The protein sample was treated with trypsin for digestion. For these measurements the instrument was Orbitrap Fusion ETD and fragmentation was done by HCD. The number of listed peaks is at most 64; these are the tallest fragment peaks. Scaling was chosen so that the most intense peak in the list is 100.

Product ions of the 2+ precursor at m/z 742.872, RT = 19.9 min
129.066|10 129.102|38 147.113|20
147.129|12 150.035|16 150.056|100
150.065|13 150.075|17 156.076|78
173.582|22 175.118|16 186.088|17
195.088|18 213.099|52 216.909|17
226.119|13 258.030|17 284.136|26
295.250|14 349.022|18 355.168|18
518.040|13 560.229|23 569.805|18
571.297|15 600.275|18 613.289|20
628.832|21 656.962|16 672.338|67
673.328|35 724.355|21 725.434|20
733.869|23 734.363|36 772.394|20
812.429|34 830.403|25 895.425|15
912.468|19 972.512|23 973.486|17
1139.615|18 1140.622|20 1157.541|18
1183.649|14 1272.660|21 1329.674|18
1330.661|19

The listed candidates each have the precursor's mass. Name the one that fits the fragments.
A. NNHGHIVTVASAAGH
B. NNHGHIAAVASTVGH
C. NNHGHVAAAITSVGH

The answer is A, NNHGHIVTVASAAGH. Matched ions (b and y): 12 for A, 8 for B and 6 for C.

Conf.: 0.99
Annotation: [(156.08, "y1+"), (195.09, "y2-H2O+"), (213.10, "y2+"), (284.14, "y3+"), (355.17, "y4+"), (560.23, "b5+"), (628.83, "y13++"), (673.33, "b6+"), (733.87, "precursor-H2O++"), (734.36, "precursor-NH3++"), (772.39, "b7+"), (812.43, "y9+"), (972.51, "b9+"), (1272.66, "b13+"), (1329.67, "b14+")]